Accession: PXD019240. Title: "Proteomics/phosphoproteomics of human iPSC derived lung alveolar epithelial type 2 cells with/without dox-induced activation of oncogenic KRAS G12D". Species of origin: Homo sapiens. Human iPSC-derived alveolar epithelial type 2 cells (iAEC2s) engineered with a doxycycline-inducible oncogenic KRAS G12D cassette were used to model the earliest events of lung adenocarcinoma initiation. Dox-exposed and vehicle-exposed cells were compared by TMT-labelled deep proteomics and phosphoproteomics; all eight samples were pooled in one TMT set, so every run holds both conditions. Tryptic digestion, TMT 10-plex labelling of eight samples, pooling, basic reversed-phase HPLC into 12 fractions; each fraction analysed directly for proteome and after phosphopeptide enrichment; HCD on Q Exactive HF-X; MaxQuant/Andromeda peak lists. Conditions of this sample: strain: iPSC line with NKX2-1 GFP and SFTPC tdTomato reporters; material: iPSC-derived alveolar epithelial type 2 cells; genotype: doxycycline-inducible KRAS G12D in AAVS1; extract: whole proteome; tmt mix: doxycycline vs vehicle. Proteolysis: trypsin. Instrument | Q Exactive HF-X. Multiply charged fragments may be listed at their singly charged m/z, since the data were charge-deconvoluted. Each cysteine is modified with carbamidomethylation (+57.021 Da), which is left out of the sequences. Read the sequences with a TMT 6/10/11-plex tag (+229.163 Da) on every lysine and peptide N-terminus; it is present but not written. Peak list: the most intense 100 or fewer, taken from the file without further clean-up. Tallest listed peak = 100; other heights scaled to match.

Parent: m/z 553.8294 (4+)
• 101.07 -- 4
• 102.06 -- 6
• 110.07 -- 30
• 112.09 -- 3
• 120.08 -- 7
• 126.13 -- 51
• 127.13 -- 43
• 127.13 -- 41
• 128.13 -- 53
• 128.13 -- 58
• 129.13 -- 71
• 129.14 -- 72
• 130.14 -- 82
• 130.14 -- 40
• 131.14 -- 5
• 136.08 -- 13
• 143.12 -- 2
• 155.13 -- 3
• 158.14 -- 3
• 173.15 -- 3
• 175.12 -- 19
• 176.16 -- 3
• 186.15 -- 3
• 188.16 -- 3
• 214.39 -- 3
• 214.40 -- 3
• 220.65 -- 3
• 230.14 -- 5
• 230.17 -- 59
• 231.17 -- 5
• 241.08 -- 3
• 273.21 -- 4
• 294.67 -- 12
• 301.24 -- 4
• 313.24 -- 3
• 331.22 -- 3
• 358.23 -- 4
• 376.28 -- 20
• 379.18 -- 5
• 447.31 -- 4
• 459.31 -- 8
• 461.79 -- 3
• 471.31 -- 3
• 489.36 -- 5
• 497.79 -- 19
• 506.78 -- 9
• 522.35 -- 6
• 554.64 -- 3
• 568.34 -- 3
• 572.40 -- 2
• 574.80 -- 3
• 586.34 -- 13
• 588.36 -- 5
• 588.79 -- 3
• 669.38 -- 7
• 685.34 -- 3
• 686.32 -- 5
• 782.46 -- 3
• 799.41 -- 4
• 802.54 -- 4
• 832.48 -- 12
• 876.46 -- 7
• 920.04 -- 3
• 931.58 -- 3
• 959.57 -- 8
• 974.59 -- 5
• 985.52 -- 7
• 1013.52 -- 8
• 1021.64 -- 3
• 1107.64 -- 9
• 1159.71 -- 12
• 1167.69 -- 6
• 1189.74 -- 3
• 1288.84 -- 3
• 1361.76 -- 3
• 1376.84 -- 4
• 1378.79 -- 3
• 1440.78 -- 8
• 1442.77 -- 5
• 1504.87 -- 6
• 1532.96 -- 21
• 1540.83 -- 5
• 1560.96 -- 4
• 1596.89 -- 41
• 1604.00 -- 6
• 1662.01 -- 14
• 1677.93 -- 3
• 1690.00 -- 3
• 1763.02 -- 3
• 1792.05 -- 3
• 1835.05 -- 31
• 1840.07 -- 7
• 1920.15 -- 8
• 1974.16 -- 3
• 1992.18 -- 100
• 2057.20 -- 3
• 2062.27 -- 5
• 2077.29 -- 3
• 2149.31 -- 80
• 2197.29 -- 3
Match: GKWEKPFEM(ox)K, 0.90
Modified residues: oxidation on M9 | Elemental formula: C92[13C]16H170N18[15N]4O24S | Theoretical neutral mass: 2211.2897 Da | Mass error: -0.6 ppm | Bonds covered: 4 of 9 | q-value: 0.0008 | Source protein: Alpha-1-antiproteinase (SERPINA1, P34955) | Location: 214-223 | Protein's organism: Bos taurus | Precursor neutral mass: 2211.288 Da | Order not fixed by the main ion series: G1-E4, K5-F7
Annotated peaks:
y(1) +K	376.28
b(4)	959.57
b(7) +KPF	1560.96
b(8) +E	1690.00
y(2)-64	459.31
y(3)-64	588.36
y(5)-64	832.48
y(6)-64	1189.74
y(8)-64	1504.87
a(3)	802.54
a(4)	931.58
a(7)	1532.96
a(8)	1662.01
immonium E	102.06
immonium F	120.08
tag ion	230.17
reporter ion	126.13
reporter ion	127.13
reporter ion	127.13
reporter ion	128.13
reporter ion	128.13
reporter ion	129.13
reporter ion	129.14
reporter ion	130.14
reporter ion	130.14
reporter ion	131.14
tag ion 13C	231.17